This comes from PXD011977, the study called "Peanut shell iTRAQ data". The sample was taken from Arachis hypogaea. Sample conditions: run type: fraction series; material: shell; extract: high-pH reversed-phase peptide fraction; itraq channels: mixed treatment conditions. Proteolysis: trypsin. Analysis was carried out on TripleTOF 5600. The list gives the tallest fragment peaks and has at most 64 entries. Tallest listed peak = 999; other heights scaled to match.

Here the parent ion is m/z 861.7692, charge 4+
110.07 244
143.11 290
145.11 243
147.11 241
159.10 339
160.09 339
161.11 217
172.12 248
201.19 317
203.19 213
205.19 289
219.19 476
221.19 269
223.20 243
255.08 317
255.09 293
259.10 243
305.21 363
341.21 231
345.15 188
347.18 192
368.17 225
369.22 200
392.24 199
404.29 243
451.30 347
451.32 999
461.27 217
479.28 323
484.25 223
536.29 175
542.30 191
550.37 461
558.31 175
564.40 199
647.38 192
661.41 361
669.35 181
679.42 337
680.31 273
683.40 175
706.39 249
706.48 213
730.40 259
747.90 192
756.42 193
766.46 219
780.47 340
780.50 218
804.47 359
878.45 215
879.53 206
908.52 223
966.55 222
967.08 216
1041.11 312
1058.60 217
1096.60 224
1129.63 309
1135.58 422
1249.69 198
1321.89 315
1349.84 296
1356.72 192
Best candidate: [+304.2054]-VETGILK[+304.2054]PGM[+15.9949]VVTFAPTGLQTEVK[+304.2054] (85%)
Modified residues: an iTRAQ 8-plex tag on the N-terminus, an iTRAQ 8-plex tag on K7, oxidation on M10 and an iTRAQ 8-plex tag on K24; Elemental formula: C135[13C]21H263N36[15N]3O44S; Calculated monoisotopic mass: 3442.9877 Da; Precursor neutral mass: 3443.048 Da
Ions assigned: 451.32 y1 | 305.21 whole tag | 661.41 y3-H2O | 804.47 b5 | 780.47 y4 | 679.42 y3 | 1349.84 b7 | 404.29 b1 | 908.52 y5 | 966.55 b13-H2O(2+) | 967.08 b13-NH3(2+)